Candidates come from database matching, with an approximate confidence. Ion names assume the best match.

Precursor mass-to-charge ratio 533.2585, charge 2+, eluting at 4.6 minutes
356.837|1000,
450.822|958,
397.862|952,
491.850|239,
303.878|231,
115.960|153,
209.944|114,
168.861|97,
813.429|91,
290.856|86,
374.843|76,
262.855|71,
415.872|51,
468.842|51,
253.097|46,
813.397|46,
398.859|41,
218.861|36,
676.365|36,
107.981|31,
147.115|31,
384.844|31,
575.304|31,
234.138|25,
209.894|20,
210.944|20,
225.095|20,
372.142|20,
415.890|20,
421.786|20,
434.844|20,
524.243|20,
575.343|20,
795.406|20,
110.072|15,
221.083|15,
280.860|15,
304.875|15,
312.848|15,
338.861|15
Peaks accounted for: 110.072 = imm H | 147.115 = y1 | 225.095 = a2 | 253.097 = b2 | 372.142 = b3-H2O | 524.243 = parent-H2O^2 | 575.304 = y6 | 676.365 = y7 | 795.406 = y8-H2O | 813.429 = y8
Assignment: DHHTGVNASK
Certainty: 90%
Modified residues: none
Precursor error: +2.4 ppm
Precursor neutral mass: 1064.502 Da
Order taken from the database: D1-H2, G5-S9

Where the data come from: The sample is from Cannabis sativa. Proteolysis: trypsin. Fragmentation by CID; spectra measured on TripleTOF 6600.